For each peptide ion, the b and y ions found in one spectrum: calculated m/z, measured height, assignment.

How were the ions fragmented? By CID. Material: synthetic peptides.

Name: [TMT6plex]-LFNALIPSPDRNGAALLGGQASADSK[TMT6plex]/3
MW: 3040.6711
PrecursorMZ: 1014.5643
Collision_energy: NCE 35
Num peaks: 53
343.25 4 b1
376.28 7 y1
463.31 42 y2
490.32 3 b2
578.33 7 y3
581.82 3 y10++
604.37 7 b3
649.37 6 y4
673.88 4 y12++
675.40 13 b4
727.42 3 b11++
736.40 13 y5
737.91 4 y14++
784.44 4 b12++
788.49 39 b5
794.93 4 y15++
807.44 13 y6
848.47 9 b14++
872.98 61 y16++
883.99 9 b15++
901.57 66 b6
930.49 10 y17++
935.50 4 y7
940.53 24 b16++
979.02 36 y18++
992.52 90 y8
997.08 28 b17++
998.62 7 b7
1022.53 3 y19++
1025.59 4 b18++
1049.54 19 y9
1054.10 6 b19++
1071.06 100 y20++
1085.66 7 b8
1118.13 16 b20++
1127.60 24 y21++
1153.64 15 b21++
1162.63 9 y10
1184.15 21 y22++
1197.16 6 b22++
1219.66 9 y23++
1232.68 4 b23++
1275.71 6 y11
1276.69 15 y24++
1290.19 69 b24++
1297.74 9 b10
1333.71 6 b25++
1346.75 4 y12
1417.78 3 y13
1453.84 1 b11
1474.81 3 y14
1588.85 4 y15
1695.94 3 b14

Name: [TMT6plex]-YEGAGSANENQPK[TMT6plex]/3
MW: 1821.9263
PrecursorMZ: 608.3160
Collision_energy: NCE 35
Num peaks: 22
237.17 3 y2++
358.22 5 y4++
376.28 6 y1
473.33 100 y2
479.76 9 y6++
515.28 3 y7++
522.28 6 b2
558.80 5 y8++
579.30 5 b3
587.31 10 y9++
601.39 10 y3
622.83 3 y10++
650.33 5 b4
651.34 3 y11++
707.36 3 b5
715.43 10 y4
794.39 3 b6
844.47 4 y5
865.43 6 b7
958.52 4 y6
979.47 3 b8
1108.51 1 b9

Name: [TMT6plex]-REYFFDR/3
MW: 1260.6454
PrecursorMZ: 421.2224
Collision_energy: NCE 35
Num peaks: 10
175.12 16 y1
193.64 2 b1++
258.16 4 b2++
290.15 1 y2
413.23 3 b4++
437.21 5 y3
486.76 4 b5++
544.27 100 b6++
584.28 3 y4
747.35 2 y5

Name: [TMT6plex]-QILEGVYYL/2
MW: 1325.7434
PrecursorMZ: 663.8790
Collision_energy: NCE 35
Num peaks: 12
295.17 24 y2
458.23 47 y3
471.31 3 b2
584.40 18 b3
614.32 8 y5
713.44 11 b4
743.36 11 y6
770.46 3 b5
856.45 3 y7
869.53 100 b6
1032.59 74 b7
1195.66 3 b8